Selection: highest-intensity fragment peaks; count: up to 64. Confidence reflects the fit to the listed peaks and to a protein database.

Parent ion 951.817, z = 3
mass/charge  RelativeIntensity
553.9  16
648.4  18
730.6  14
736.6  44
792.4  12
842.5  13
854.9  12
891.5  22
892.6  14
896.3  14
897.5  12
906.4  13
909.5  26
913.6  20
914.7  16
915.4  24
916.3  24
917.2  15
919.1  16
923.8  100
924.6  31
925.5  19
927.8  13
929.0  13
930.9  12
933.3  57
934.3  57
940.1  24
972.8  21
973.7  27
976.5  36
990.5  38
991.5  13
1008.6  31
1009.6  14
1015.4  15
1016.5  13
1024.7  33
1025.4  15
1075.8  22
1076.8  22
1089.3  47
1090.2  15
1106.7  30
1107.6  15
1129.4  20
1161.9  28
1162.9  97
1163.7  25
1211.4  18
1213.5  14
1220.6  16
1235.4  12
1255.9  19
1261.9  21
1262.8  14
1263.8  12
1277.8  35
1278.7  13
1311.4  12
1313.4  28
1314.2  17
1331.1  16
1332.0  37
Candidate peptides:
1. TMVTVDYVVPASTLVGNPLTM[+15.9949]WSTVR	99%
PTMs: oxidation on M21
Elemental formula: C127H205N31O39S2
Theoretical neutral mass: 2852.4452 Da
Matched intensity: 30%
Backbone bonds with an ion: 10 of 25
Neutral mass: 2852.429 Da
Fragment assignments:
* 648.4 = y5
* 1106.7 = y9
* 1220.6 = y10
* 1277.8 = y11
* 923.8 = y17++
* 1161.9 = y21++
* 1211.4 = y22++
* 1261.9 = y23++
* 1311.4 = y24++
* 909.5 = b8
* 1008.6 = b9
* 792.4 = b7-H2O
* 891.5 = b8-H2O
* 990.5 = b9-H2O
* 892.6 = b8-H2O isotope
* 991.5 = b9-H2O isotope
* 1107.6 = y9 isotope
* 1278.7 = y11 isotope

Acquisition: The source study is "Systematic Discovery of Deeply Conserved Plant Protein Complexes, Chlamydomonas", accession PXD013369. organism=Chlamydomonas reinhardtii. Co-fractionation mass spectrometry (CF-MS) of Chlamydomonas reinhardtii native protein extracts, used to find conserved plant protein complexes. Whole-organism extract of strain UTEX 90 was separated by size exclusion and by ion exchange chromatography. An attempted nuclear extract of the cell-wall-less strain UTEX 2337 was separated by size exclusion. Each fraction was analysed by LC-MS/MS. Recorded for this sample: run type: fraction series; strain: UTEX 2337 (cell wall-less); material: whole cells; extract: nuclear extract (CelLytic PN kit); method: size exclusion fractionation (BioSep-SEC-s4000), Orbitrap Fusion; fraction: 34. Protease: trypsin. Fragment tolerance: 0.5 m/z.